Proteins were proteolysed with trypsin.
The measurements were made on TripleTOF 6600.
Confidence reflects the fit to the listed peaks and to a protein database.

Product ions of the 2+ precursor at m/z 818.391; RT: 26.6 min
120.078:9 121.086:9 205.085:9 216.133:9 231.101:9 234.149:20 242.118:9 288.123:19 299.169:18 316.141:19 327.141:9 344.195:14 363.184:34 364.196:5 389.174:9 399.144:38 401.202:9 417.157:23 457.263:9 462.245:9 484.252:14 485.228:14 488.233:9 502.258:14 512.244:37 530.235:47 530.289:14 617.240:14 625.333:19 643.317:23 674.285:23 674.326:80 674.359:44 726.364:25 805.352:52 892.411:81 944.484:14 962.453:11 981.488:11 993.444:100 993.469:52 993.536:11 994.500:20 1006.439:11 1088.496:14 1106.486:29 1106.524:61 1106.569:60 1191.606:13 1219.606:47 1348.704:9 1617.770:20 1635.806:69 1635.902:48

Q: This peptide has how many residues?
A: Number of residues: 15.

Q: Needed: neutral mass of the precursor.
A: 1634.767 Da, where the mass equals 2 times (m/z − 1.00728).

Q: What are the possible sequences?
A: ADTELLTSMPDVESK - 99%

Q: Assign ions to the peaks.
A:
y3: 363.18
y4: 462.25
y6: 674.33
y7: 805.35
y8: 892.41
y9: 993.44
y10: 1106.52
y11: 1219.61
b4: 417.16
b5: 530.24
b6: 643.32
b9: 962.45
y2-H2O: 216.13
y10-H2O: 1088.50
b4-H2O: 399.14
b7-H2O: 726.36
internal TELL: 457.26

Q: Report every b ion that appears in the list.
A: b4, b5, b6 and b9.